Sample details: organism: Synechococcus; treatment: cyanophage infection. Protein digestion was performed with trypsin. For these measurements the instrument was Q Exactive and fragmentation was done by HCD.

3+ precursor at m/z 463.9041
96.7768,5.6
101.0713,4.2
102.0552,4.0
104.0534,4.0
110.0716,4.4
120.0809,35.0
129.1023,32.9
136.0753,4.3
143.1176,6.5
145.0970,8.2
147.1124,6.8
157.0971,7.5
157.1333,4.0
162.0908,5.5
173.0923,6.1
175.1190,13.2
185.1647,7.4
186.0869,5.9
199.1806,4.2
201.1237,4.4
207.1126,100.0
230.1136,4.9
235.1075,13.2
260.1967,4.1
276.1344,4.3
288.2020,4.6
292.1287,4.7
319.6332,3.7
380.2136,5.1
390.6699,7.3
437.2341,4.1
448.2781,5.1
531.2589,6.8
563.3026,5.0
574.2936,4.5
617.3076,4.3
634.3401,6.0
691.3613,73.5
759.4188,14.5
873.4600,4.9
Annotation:
175.12: y1
759.42: y6
380.21: y6²⁺
873.46: y7
437.23: y7²⁺
617.31: y11²⁺
157.10: b2
129.10: a2
230.11: int(TAG)
104.05: M immonium
What it could be:
  GVTAGMNPMDLKR: 90%
Modified residues: none | Matched intensity: 21% | Cleavages seen: 4 of 12 | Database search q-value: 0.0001 | Measured neutral mass: 1388.690 Da | Stretches of unproven order: G1-V2, T3-M6, P8-K12